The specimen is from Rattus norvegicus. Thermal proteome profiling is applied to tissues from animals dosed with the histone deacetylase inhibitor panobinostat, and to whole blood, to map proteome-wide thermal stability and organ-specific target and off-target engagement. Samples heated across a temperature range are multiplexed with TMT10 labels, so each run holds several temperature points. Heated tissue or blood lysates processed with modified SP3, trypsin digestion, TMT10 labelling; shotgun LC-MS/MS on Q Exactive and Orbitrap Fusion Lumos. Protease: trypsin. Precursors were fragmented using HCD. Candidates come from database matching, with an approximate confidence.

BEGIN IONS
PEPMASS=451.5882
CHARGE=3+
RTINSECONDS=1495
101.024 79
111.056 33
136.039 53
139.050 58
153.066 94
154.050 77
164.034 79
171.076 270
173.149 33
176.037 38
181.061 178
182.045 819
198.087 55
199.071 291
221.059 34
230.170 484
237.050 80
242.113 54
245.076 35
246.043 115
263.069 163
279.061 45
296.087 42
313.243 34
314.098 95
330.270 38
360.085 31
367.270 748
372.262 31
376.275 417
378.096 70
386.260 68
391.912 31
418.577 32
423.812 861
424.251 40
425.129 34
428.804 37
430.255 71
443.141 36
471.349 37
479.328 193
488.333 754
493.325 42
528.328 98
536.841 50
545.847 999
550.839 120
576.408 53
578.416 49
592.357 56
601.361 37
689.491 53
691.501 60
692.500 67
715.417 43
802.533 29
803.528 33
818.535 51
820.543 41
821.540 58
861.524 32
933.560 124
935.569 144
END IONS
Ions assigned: 376.275: y1, 367.270: y2++, 423.812: y3++, 443.141: b4-CH4SO, 430.255: prec-CH4SO+++, 230.170: whole tag
Rank 1: [Acetyl]-M[Oxidation]SDDIK[TMT6plex]K[TMT6plex] [probable]
Formula: C52[13C]8H103N11[15N]2O19S
Calculated mass: 1351.7423 Da
Precursor error: +0.3 ppm
Intensity explained: 29%
Cleavages seen: 3 of 6
Residues the ladder does not order: M1-D4